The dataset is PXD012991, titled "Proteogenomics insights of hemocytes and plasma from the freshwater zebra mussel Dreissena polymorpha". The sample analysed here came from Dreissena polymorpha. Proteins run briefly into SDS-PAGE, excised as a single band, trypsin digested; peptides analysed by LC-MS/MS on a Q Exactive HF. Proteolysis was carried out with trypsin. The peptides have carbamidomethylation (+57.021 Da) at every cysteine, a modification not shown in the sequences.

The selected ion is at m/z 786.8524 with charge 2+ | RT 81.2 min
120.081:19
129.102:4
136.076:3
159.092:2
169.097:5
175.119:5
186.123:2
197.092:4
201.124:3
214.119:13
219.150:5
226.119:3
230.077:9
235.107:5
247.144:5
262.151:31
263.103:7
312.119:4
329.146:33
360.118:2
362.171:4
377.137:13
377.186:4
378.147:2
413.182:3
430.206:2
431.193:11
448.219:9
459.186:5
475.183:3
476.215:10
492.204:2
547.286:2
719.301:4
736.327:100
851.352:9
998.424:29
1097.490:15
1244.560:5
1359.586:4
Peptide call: VNDFVFDPFDDSR - near certain
PTMs: none | Molecular formula: C71H97N17O24 | Calculated mass: 1571.6892 Da | Error: +0.6 ppm | Bonds covered: 9 of 12 | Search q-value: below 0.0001 | From protein: Coronin (DPMN_056137, A0A9D4CSN0) | Location: 80-92
Fragment annotation:
120.081:19 (imm. F)
129.102:4 (?)
136.076:3 (?)
159.092:2 (?)
169.097:5 (?)
175.119:5 (y1)
186.123:2 (a2)
197.092:4 (b2-17)
201.124:3 (?)
214.119:13 (b2)
219.150:5 (internal-FV-28)
226.119:3 (?)
230.077:9 (internal-ND)
235.107:5 (internal-DF-28)
247.144:5 (internal-FV)
262.151:31 (y2)
263.103:7 (internal-DF)
312.119:4 (b3-17)
329.146:33 (b3)
360.118:2 (?)
362.171:4 (internal-DFV)
377.137:13 (?)
377.186:4 (?)
378.147:2 (?)
413.182:3 (?)
430.206:2 (?)
431.193:11 (?)
448.219:9 (a4)
459.186:5 (b4-17)
475.183:3 (y4-17)
476.215:10 (b4)
492.204:2 (y4)
547.286:2 (?)
719.301:4 (y6-17)
736.327:100 (y6)
851.352:9 (y7)
998.424:29 (y8)
1097.490:15 (y9)
1244.560:5 (y10)
1359.586:4 (y11)